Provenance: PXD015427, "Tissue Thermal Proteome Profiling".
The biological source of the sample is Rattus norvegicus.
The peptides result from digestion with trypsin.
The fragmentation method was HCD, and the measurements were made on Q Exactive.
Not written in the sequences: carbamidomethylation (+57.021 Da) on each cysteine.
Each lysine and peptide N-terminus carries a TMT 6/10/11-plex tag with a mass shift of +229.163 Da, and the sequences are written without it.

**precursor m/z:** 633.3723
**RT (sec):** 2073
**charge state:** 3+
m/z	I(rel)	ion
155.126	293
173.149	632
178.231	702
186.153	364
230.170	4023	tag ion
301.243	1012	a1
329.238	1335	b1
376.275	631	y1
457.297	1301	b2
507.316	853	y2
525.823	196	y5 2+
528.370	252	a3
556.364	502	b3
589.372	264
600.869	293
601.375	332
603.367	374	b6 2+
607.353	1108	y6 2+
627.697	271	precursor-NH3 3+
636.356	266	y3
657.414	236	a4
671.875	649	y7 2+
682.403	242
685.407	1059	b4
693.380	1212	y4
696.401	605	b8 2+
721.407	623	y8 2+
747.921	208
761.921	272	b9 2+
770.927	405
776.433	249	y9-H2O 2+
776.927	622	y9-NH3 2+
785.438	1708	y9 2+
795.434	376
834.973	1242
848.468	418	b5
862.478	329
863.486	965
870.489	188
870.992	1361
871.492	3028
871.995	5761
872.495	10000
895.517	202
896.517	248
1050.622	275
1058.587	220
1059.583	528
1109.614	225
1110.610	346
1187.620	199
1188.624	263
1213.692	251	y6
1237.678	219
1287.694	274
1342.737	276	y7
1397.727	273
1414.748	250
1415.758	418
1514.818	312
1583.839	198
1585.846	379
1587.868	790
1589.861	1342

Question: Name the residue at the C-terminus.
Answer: Residue: lysine (K).

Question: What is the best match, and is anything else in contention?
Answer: VQVEYKGEMK (confidence 0.99)

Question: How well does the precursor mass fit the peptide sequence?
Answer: With a calculated m/z of 633.3723, the error comes to 0.0 ppm.

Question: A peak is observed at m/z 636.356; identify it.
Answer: For m/z 636.356, the assignment is y3: the last 3 residues (EMK), charge 1+.